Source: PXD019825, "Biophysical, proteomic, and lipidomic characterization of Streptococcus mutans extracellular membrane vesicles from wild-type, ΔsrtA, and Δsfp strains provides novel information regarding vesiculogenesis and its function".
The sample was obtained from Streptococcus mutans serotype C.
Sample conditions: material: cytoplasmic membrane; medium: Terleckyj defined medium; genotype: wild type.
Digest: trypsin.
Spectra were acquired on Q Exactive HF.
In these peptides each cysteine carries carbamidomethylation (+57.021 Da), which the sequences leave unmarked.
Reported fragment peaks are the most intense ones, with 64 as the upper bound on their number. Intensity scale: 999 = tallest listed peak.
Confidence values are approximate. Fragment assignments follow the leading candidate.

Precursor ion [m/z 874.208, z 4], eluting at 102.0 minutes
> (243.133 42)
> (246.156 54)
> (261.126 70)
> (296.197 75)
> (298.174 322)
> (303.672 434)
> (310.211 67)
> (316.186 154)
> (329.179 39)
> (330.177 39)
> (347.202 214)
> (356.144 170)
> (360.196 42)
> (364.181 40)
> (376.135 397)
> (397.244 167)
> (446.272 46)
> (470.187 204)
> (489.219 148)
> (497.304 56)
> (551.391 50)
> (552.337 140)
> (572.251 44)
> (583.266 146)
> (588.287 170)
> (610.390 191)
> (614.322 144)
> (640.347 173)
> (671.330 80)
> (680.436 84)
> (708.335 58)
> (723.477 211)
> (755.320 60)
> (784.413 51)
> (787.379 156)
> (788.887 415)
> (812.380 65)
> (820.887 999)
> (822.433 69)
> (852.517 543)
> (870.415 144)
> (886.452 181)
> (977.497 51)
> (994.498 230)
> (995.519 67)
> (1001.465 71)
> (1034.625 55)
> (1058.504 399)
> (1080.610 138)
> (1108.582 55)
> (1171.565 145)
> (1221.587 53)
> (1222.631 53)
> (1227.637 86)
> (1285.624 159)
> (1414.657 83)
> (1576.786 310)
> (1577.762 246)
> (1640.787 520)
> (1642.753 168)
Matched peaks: internal LE (243.13); y2 (246.16); internal M[Oxidation]L (261.13); internal TVP (298.17); internal PVI (310.21); internal TIT (316.19); y3-NH3 (330.18); y3 (347.20); internal PEE (356.14); internal M[Oxidation]LV (360.20); internal PMM[Oxidation] (376.14); y4 (446.27); internal PEEN (470.19); internal PMM[Oxidation]L (489.22); b5 (497.30); internal PVILE (552.34); internal PEENL (583.27); internal PMM[Oxidation]LV (588.29); b6 (610.39); b11++ (614.32); y6 (640.35); b7 (723.48); y7 (787.38); y15-CH4SO++ (788.89); y15-NH3++ (812.38); y15++ (820.89); b8 (852.52); y16++ (870.42); y8 (886.45); y18++ (977.50); y10-CH4SO (994.50); y9 (1001.47); y10 (1058.50); b10 (1080.61); b11 (1227.64); y12 (1285.62); y13 (1414.66); y15 (1640.79)
Top candidate: TAKPVILEPMM[Oxidation]LVTITVPEENLGDVM[Oxidation]GHVTAR
Confidence: highly likely
Alternative assignments: TAKPVILEPM[Oxidation]MLVTITVPEENLGDVM[Oxidation]GHVTAR [less likely]
Elemental formula: C152H257N39O48S3
Theoretical neutral mass: 3492.8030 Da
Share of listed intensity explained: 76%
Measured neutral mass: 3492.803 Da
Residues whose order the peaks leave open: T1-V5, P9-M10, L12-T14, I15-T16, P18-E19, N21-L22, G27-H28, A31-R32